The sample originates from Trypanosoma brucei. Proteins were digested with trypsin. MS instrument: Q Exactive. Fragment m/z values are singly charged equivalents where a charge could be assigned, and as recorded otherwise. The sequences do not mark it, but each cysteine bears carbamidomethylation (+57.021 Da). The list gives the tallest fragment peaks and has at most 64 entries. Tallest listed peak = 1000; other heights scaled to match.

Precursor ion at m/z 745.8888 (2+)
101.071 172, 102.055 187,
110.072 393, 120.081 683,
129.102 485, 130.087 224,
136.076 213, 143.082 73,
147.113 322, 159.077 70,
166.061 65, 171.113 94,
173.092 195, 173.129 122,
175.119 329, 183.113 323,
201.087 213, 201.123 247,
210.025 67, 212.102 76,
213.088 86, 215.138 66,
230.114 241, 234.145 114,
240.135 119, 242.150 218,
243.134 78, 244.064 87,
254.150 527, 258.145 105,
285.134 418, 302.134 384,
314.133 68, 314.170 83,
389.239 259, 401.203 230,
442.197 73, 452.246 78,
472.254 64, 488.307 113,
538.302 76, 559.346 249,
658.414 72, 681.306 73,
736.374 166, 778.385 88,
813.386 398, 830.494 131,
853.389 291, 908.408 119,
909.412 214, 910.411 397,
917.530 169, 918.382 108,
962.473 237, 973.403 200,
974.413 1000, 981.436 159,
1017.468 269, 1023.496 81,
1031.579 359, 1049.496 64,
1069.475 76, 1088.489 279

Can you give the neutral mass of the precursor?
With 1.00728 as the proton mass, (m/z − 1.00728) × 2 = 1489.763 Da.

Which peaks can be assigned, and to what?
- y1 +K, 147.11
- y3 +LE, 389.24
- y4 +V, 488.31
- y5 +A, 559.35
- y6 +V, 658.41
- y8 +TA, 830.49
- y9 +S, 917.53
- y10 +N, 1031.58
- y1-H2O, 129.10
- y1-NH3, 130.09
- y2-H2O, 258.15
- b2-H2O, 213.09
- b3-H2O, 314.13
- b4-H2O, 442.20
- a1, 102.06
- imm Q, 101.07

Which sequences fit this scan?
ETTQNSTAVAVLEK (99%)

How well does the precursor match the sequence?
By calculation the m/z is 745.8885, which means an error of +0.4 ppm.

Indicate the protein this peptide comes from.
Nucleoporin (Tb04.1D20.150, Q57Y35), residues 252 to 265.

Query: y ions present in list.
y1, y3, y4, y5, y6, y8, y9 and y10.

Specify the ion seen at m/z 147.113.
m/z 147.113 corresponds to y1, i.e. the last residue (K), charge 1+.